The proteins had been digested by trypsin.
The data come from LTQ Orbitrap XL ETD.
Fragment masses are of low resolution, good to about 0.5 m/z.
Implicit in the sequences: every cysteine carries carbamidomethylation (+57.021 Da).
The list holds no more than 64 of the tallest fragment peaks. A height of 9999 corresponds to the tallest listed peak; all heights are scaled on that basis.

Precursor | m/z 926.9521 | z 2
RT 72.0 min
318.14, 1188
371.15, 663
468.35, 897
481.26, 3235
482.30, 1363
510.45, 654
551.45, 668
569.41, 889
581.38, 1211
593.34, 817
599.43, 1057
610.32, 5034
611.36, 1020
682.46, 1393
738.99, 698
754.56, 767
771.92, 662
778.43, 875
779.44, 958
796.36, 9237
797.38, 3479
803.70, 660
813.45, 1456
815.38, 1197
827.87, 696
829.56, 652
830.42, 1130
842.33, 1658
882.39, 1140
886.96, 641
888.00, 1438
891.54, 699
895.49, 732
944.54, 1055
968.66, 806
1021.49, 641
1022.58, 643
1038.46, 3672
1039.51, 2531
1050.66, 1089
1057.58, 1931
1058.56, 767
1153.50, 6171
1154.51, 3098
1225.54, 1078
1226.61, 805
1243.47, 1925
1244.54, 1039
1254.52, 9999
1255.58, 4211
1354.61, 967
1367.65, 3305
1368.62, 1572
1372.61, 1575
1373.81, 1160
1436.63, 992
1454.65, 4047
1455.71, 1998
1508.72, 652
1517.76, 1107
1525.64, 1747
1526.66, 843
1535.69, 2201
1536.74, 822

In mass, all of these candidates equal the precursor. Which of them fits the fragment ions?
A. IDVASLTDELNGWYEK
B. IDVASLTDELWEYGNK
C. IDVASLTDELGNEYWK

Final answer: B, IDVASLTDELWEYGNK. Matches among the b and y ions: 12 for A, 17 for B and 12 for C.

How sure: high, 99%
Assignments:
318.14 → y(3)
371.15 → a(4)
468.35 → b(5)-18
481.26 → y(4)
482.30 → y(4) iso1
581.38 → b(6)-18
599.43 → b(6)
610.32 → y(5)
611.36 → y(5) iso1
682.46 → b(7)-18
754.56 → y(13)-18^2+
796.36 → y(6)
797.38 → y(6) iso1
815.38 → b(8)
891.54 → y(7)-18
944.54 → b(9)
1021.49 → y(8)-17
1038.46 → y(8)
1057.58 → b(10)
1058.56 → b(10) iso1
1153.50 → y(9)
1154.51 → y(9) iso1
1225.54 → b(11)-18
1226.61 → b(11)-18 iso1
1243.47 → b(11)
1244.54 → b(11) iso1
1254.52 → y(10)
1255.58 → y(10) iso1
1354.61 → b(12)-18
1367.65 → y(11)
1368.62 → y(11) iso1
1372.61 → b(12)
1436.63 → y(12)-18
1454.65 → y(12)
1455.71 → y(12) iso1
1508.72 → y(13)-17
1517.76 → b(13)-18
1525.64 → y(13)
1526.66 → y(13) iso1
1535.69 → b(13)
1536.74 → b(13) iso1